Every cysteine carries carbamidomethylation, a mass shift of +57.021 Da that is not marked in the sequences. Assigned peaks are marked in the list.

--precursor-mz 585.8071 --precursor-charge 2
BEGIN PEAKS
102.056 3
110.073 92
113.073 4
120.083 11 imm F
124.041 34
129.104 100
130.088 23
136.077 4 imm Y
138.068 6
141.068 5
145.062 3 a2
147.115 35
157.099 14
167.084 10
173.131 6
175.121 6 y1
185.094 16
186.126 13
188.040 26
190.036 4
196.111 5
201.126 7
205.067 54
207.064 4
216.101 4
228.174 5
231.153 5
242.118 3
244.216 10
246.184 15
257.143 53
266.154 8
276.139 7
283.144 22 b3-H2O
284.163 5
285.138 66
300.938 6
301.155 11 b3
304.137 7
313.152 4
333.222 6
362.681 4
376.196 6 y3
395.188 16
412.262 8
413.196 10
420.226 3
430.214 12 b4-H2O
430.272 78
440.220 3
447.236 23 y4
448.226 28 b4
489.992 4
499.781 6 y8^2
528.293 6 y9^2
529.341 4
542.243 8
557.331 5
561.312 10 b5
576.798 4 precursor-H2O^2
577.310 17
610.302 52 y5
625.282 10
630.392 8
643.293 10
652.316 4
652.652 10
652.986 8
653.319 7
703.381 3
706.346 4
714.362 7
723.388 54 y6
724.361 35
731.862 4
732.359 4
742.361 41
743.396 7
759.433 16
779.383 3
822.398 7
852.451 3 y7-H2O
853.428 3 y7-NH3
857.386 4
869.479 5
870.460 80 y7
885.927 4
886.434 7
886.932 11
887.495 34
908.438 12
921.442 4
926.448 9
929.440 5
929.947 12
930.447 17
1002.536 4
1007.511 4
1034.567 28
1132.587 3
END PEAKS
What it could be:
  DGKFLYASNR (prob. 95%)
Molecular formula: C52H79N15O16
Intensity explained: 23%
Bond coverage: 8 of 9
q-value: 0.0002
Measured neutral mass: 1169.600 Da

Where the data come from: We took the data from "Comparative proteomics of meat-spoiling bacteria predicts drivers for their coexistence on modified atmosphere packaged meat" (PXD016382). Experimental condition: material: bacterial cells; medium: meat simulation medium; time: exponential growth phase. Protease used: trypsin. Note that the data were acquired on Q Exactive HF-X with HCD fragmentation.